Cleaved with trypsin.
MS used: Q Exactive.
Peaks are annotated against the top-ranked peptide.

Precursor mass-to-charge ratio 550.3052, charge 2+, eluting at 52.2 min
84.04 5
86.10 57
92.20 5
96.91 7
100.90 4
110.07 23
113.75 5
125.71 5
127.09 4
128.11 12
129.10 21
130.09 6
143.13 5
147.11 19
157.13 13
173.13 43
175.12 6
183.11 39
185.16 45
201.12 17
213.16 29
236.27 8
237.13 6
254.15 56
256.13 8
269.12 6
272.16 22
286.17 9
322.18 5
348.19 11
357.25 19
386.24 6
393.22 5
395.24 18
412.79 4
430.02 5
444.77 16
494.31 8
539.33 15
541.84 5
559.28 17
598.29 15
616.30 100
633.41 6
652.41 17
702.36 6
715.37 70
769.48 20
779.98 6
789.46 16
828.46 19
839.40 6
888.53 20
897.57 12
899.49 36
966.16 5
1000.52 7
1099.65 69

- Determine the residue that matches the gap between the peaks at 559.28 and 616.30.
  The residue mass of glycine (G) is 57.02, which matches the gap of 57.02.

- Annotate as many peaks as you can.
  y1 +K 147.11; y4 +GSG 348.19; y6 +PN 559.28; y7 +G 616.30; y8 +V 715.37; y9 +L 828.46; y10 +A 899.49; b2 +VT 201.12; b3 +A 272.16; y1-18 129.10; y1-17 130.09; y7-18 598.29; b2-18 183.11; b3-18 254.15; a2 173.13; LV-28 internal 185.16; LV internal 213.16; GPN internal 269.12; TAL internal 286.17; immonium L/I 86.10

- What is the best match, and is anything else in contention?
  VTALVGPNGSGK
Probability correct: 0.90

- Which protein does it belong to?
  Antigen peptide transporter 1 (Tap1, P36370), residues 510 to 521; it is shared, with other genes numbering 2.

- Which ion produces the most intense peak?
  The ion observed at m/z 616.30 is y7. It represents the last 7 residues (GPNGSGK), charge 1+.

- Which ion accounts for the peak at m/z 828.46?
  Identity of m/z 828.46: y9 - the last 9 residues (LVGPNGSGK), charge 1+.